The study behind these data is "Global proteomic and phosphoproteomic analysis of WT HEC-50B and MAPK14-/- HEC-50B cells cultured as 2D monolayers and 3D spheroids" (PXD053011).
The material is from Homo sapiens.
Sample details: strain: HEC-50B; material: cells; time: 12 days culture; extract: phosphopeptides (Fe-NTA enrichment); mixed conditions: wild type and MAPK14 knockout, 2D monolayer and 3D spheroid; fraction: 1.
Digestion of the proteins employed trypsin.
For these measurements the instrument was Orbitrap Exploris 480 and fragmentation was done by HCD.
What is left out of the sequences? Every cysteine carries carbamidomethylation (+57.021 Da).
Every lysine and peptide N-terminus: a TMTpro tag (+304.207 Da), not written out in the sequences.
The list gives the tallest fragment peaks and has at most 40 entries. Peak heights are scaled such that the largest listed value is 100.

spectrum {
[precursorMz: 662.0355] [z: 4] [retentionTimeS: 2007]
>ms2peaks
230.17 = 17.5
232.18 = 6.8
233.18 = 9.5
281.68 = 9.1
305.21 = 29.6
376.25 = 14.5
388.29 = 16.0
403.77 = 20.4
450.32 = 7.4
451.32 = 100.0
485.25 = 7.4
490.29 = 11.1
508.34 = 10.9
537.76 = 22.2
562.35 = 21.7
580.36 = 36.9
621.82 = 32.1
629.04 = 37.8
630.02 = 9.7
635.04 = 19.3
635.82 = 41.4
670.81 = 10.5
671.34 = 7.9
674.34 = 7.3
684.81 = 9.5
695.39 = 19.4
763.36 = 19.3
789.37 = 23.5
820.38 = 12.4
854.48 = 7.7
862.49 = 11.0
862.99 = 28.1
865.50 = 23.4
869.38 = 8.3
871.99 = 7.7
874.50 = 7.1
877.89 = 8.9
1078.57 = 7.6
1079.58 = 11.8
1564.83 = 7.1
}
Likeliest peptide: ANS[Phospho]DDERPVAS[Phospho]DNDDEK 99%
Modifications: phosphorylation on S3 and phosphorylation on S11
Chemical formula: C88[13C]14H165N25[15N]4O48P2
Precursor error: -2.2 ppm
Species: Homo sapiens
Residues the ladder does not order: S3-V9, A10-D14
What each peak is: y2-H2O++ = 281.68 | intact tag = 305.21 | b1 = 376.25 | y1 = 451.32 | b2 = 490.29 | b7-H3PO4++ = 537.76 | y2-H2O = 562.35 | y2 = 580.36 | b9-H3PO4++ = 635.82 | b10-H3PO4++ = 671.34 | b4-H3PO4 = 674.34 | b9++ = 684.81 | y3 = 695.39 | b5-H3PO4 = 789.37 | b13-H3PO4++ = 869.38